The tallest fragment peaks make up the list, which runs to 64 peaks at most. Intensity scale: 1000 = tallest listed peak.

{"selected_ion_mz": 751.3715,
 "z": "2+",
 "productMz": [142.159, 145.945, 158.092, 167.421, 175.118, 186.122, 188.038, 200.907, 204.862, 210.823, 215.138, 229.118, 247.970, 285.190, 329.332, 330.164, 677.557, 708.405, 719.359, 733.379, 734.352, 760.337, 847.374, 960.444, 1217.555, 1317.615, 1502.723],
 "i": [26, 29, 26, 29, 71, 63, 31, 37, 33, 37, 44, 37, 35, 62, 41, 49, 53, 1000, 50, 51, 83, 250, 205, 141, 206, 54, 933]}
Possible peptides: {"GKVEQLSPEEEEK": 0.90}
PTMs: none | Chemical formula: C63H104N16O26 | Precursor mass error: -1.5 ppm | Intensity explained: 25% | Bond coverage: 5 of 12 | From protein: Protein c-Fos (FOS, P01100) | Precursor neutral mass: 1500.728 Da | Residues whose order the peaks leave open: G1-K2, E4-Q5, P8-K13
Marked peaks: 760.337: y6 | 847.374: y7 | 960.444: y8 | 1217.555: y10 | 186.122: b2 | 285.190: b3

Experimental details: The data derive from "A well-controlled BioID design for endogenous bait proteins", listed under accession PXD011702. The origin of the sample is Homo sapiens. Sample conditions: strain: HCT116; material: cells; treatment: doxorubicin and biotin; dose: doxorubicin 1 µM; biotin 50 µM; time: 24 h; medium: McCoy's 5A with dialyzed FBS; extract: streptavidin enrichment of biotinylated proteins. Protease used: trypsin. Instrument of acquisition: Q Exactive. Where isotope peaks gave a fragment's charge, it was converted to its singly charged m/z.